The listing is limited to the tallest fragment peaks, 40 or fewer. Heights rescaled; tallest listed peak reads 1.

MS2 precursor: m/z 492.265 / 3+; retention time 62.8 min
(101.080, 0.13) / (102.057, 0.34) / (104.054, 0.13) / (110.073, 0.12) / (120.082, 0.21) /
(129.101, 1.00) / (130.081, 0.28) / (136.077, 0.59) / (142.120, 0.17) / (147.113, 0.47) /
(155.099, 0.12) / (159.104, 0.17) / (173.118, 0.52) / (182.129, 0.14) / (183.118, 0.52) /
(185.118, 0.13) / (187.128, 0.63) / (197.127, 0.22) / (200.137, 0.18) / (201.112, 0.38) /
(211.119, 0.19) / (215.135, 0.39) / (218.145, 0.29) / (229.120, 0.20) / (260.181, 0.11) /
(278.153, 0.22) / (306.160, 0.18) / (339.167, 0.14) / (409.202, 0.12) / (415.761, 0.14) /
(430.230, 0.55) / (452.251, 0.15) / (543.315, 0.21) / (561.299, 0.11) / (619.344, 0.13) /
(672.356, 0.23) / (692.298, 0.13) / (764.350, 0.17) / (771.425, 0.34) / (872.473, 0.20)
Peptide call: QVEILKEEVEMK
How sure: good
PTMs: none; Formula: C64H111N15O22S; Theoretical neutral mass: 1473.7749 Da; Explained intensity: 23%; Cleavages seen: 3 of 11
Fragment assignments:
(101.080, 0.13) n/a / (102.057, 0.34) n/a / (104.054, 0.13) Imm-M / (110.073, 0.12) n/a / (120.082, 0.21) n/a /
(129.101, 1.00) y1-H2O / (130.081, 0.28) n/a / (136.077, 0.59) n/a / (142.120, 0.17) n/a / (147.113, 0.47) y1 /
(155.099, 0.12) n/a / (159.104, 0.17) n/a / (173.118, 0.52) n/a / (182.129, 0.14) n/a / (183.118, 0.52) n/a /
(185.118, 0.13) n/a / (187.128, 0.63) n/a / (197.127, 0.22) n/a / (200.137, 0.18) a2 / (201.112, 0.38) n/a /
(211.119, 0.19) n/a / (215.135, 0.39) n/a / (218.145, 0.29) n/a / (229.120, 0.20) n/a / (260.181, 0.11) n/a /
(278.153, 0.22) y2 / (306.160, 0.18) n/a / (339.167, 0.14) b3-H2O / (409.202, 0.12) n/a / (415.761, 0.14) n/a /
(430.230, 0.55) n/a / (452.251, 0.15) b4-H2O / (543.315, 0.21) n/a / (561.299, 0.11) n/a / (619.344, 0.13) n/a /
(672.356, 0.23) n/a / (692.298, 0.13) n/a / (764.350, 0.17) y6 / (771.425, 0.34) n/a / (872.473, 0.20) n/a

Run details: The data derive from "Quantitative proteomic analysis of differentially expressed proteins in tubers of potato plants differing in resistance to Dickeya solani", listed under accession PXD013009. Sample origin: Solanum tuberosum. The sample: material: tuber tissue. Proteins were subjected to digestion with trypsin. The spectra were recorded on Q Exactive.